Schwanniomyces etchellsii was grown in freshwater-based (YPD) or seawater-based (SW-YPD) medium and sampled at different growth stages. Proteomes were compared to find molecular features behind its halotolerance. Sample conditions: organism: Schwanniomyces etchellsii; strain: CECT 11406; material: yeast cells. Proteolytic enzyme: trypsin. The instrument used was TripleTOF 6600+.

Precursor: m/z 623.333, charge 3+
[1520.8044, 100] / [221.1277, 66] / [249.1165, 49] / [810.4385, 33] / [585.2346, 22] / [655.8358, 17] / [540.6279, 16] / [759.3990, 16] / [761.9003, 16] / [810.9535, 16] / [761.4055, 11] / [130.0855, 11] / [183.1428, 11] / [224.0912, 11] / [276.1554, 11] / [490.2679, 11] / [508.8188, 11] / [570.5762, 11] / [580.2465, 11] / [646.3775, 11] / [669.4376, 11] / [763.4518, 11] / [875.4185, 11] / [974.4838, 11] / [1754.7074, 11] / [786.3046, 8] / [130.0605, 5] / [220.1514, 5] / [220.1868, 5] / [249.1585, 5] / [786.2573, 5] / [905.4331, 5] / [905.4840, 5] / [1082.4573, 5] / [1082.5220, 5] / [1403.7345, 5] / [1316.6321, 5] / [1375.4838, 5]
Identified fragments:
mz,ion
646.3775,y5
761.4055,y6
655.8358,y11^2+
1520.8044,y13
810.4385,y14^2+
540.6279,y14^3+
221.1277,a2
ID: TFVPLPASFFDAPFRR
Reliability: 0.90
Modifications: none; Monoisotopic mass: 1866.9781 Da; Matched intensity: 43%; Backbone bonds with an ion: 5 of 15; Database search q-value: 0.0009; Observed mass: 1866.977 Da